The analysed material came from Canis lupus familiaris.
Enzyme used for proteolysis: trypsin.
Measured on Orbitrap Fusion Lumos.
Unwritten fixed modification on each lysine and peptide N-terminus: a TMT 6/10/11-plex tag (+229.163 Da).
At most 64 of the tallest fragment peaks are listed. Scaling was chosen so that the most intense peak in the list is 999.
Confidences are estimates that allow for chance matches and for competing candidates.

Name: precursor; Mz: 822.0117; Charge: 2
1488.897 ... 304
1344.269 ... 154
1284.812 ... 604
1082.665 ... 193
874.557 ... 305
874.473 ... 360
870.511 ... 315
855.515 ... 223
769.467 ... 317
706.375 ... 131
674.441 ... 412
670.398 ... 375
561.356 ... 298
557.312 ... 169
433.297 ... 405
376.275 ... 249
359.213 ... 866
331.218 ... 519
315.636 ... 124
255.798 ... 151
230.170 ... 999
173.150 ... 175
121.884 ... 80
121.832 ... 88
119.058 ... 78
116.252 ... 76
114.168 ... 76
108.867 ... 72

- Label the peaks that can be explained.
  230.17 (cleaved tag), 331.22 (a1), 359.21 (b1), 376.28 (y1), 433.30 (y2), 557.31 (b3), 561.36 (y3), 670.40 (b4), 674.44 (y4), 769.47 (b5), 870.51 (b6), 874.56 (y6), 1082.67 (b8), 1284.81 (y10)

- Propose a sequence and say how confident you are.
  {"EPTLVTVLQGK": 0.99}

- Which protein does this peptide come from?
  HECT-type E3 ubiquitin transferase (HERC1, A0A8P0NII7), residues 4323 to 4333; the same sequence is also encoded elsewhere (other genes: 3).

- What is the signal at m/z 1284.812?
  You are looking at y10 at m/z 1284.812, which corresponds to the last 10 residues (PTLVTVLQGK), charge 1+.

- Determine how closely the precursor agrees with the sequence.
  Using the theoretical m/z of 822.0108, one obtains an error of +1.1 ppm.

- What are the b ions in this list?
  b1, b3, b4, b5, b6 and b8.